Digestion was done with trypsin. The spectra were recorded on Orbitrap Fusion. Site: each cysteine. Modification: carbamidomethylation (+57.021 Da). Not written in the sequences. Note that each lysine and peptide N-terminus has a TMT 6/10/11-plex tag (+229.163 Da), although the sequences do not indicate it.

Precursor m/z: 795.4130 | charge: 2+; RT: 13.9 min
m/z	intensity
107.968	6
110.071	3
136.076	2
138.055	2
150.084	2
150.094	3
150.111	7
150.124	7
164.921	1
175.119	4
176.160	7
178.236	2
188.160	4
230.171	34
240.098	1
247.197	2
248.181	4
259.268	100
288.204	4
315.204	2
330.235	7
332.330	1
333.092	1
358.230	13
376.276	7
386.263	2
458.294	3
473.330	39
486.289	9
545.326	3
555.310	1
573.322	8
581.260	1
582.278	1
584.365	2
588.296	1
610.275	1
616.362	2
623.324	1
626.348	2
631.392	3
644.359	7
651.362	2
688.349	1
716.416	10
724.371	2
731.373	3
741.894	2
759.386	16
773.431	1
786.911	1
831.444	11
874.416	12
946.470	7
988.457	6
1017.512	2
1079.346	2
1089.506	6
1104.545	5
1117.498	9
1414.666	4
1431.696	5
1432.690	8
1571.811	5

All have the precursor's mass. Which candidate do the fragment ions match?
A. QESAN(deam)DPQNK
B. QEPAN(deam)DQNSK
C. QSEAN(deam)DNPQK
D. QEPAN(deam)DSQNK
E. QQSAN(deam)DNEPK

The answer is E. Number of matched b and y ions: 2 for A, 2 for B, 2 for C, 2 for D and 15 for E.

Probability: 99%
Annotated peaks: y1 (376.276); y2 (473.330); y4 (716.416); y5 (831.444); y6 (946.470); y7 (1017.512); y8 (1104.545); b1 (358.230); b2 (486.289); b3 (573.322); b4 (644.359); b5 (759.386); b6 (874.416); b7 (988.457); b8 (1117.498); y3-H2O (584.365); b3-H2O (555.310); b4-H2O (626.348); a1 (330.235); a2 (458.294); a3 (545.326); a4 (616.362); a8 (1089.506); whole tag (230.171)